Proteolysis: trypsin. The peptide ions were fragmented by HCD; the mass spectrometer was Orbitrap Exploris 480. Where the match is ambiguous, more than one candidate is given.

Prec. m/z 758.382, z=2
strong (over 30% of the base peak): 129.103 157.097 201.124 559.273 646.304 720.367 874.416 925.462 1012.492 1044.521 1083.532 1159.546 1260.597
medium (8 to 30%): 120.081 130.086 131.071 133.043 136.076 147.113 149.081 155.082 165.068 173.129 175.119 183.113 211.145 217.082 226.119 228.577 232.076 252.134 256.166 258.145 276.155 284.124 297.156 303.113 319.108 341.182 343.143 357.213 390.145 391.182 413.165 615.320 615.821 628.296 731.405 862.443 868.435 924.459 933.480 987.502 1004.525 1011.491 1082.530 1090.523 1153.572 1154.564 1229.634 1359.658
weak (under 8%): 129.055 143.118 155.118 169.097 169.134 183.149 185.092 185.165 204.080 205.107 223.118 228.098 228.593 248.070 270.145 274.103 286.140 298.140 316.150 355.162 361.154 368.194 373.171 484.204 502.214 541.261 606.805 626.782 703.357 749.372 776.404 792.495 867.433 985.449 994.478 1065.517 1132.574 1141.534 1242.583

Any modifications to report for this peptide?
Yes, list deamidation on N5.

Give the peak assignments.
147.113 -> y1, 276.155 -> y2, 391.182 -> y3, 559.273 -> y5, 646.304 -> y6, 874.416 -> y8, 987.502 -> y9, 1044.521 -> y10, 1159.546 -> y11, 1260.597 -> y12, 1359.658 -> y13, 157.097 -> b2, 256.166 -> b3, 357.213 -> b4, 130.086 -> y1-NH3, 258.145 -> y2-H2O, 373.171 -> y3-H2O, 541.261 -> y5-H2O, 628.296 -> y6-H2O, 1141.534 -> y11-H2O, 1242.583 -> y12-H2O, 129.103 -> a2, 749.372 -> precursor-H2O++, 169.097 -> internal-PA, 173.129 -> internal-VT-CO, 183.113 -> internal-VT-H2O, 185.092 -> internal-SP, 201.124 -> internal-VT, 217.082 -> internal-TN[Deamidated], 274.103 -> internal-TN[Deamidated]G, 284.124 -> internal-PAD, 286.140 -> internal-N[Deamidated]GL, 298.140 -> internal-VTN[Deamidated]-H2O, 316.150 -> internal-VTN[Deamidated], 413.165 -> internal-PADE

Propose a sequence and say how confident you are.
1. GVVTN[Deamidated]GLDLSPADEK 0.99

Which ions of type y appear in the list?
y1, y2, y3, y5, y6, y8, y9, y10, y11, y12 and y13.